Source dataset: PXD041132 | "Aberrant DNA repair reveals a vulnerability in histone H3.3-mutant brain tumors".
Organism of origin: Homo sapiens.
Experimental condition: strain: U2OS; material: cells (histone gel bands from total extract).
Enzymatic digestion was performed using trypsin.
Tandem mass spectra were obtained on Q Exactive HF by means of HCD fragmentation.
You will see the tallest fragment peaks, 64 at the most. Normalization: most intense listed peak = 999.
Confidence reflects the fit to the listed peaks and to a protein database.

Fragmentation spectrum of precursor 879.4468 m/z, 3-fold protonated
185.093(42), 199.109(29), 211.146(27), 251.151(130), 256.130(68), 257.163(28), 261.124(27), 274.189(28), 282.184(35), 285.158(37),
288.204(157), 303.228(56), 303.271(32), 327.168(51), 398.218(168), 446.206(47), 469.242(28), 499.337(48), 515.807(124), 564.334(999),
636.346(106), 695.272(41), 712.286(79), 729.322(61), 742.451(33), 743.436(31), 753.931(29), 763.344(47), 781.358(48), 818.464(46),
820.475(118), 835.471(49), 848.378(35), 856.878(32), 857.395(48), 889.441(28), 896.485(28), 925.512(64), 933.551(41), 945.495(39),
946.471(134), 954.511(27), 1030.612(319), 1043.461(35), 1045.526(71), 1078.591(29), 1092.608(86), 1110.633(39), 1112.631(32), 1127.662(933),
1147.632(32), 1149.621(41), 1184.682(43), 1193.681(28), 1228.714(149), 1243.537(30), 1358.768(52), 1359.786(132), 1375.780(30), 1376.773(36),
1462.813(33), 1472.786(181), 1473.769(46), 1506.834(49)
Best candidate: GNIDNNTPYANSFTPPIK(prop)AQYVR
Assignment confidence: 0.90
Calculated monoisotopic mass: 2635.3031 Da
Mass error: +5.9 ppm
Bonds covered: 11 of 22
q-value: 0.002
Order not shown by the fragments: G1-I3, D4-T7, P8-N11, A19-Y21, V22-R23
Peak annotations: {"199.109": "internal TP", "211.146": "internal PI", "257.163": "a3", "261.124": "internal PY", "274.189": "y2", "285.158": "b3", "446.206": "internal PYAN", "515.807": "y8++", "564.334": "y9++", "636.346": "y5", "712.286": "b7-NH3", "729.322": "b7", "820.475": "y6", "933.551": "y7", "945.495": "y16-H2O++", "954.511": "y16++", "1030.612": "y8", "1043.461": "b10-NH3", "1110.633": "y9-NH3", "1127.662": "y9", "1228.714": "y10", "1243.537": "b12-H2O", "1358.768": "y11-NH3", "1375.780": "y11", "1376.773": "y11 13C", "1462.813": "y12"}